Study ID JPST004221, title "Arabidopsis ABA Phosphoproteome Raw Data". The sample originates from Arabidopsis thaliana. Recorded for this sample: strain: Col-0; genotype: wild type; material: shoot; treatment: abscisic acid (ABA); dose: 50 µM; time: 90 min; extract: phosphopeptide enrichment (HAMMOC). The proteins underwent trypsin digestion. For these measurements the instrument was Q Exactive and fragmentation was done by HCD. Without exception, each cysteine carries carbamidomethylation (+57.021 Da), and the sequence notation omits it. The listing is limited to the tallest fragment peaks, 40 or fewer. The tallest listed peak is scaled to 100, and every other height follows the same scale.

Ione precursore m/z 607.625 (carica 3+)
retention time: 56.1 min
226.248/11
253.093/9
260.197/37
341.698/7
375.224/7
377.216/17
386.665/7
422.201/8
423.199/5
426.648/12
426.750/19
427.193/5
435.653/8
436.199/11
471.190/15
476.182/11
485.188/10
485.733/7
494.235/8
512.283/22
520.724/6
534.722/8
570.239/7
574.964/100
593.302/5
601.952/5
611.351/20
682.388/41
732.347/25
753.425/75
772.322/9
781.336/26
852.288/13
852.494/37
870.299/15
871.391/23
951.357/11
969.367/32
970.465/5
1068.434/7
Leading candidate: SDS(ph)NRETVVAAVHDLK
Confidence: low, 60%
Runners-up: S(ph)DSNRETVVAAVHDLK - very low, 35%
The peaks do not settle the modification site.
Precursor neutral mass: 1819.853 Da
Annotation (best match):
226.248/11 (n/a)
253.093/9 (internal HD)
260.197/37 (y2)
341.698/7 (y6^2)
375.224/7 (y3)
377.216/17 (y7^2)
386.665/7 (b7-H3PO4^2)
422.201/8 (n/a)
423.199/5 (internal AVHD)
426.648/12 (b7-H2O^2)
426.750/19 (y8^2)
427.193/5 (n/a)
435.653/8 (b7^2)
436.199/11 (b8-H3PO4^2)
471.190/15 (n/a)
476.182/11 (b8-H2O^2)
485.188/10 (b8^2)
485.733/7 (b9-H3PO4^2)
494.235/8 (n/a)
512.283/22 (y4)
520.724/6 (n/a)
534.722/8 (b9^2)
570.239/7 (b10^2)
574.964/100 (precursor-H3PO4^3)
593.302/5 (n/a)
601.952/5 (precursor-NH3^3)
611.351/20 (y5)
682.388/41 (y6)
732.347/25 (b14-H3PO4^2)
753.425/75 (y7)
772.322/9 (b7-H3PO4)
781.336/26 (b14^2)
852.288/13 (b7-H2O)
852.494/37 (y8)
870.299/15 (b7)
871.391/23 (b8-H3PO4)
951.357/11 (b8-H2O)
969.367/32 (b8)
970.465/5 (b9-H3PO4)
1068.434/7 (b9)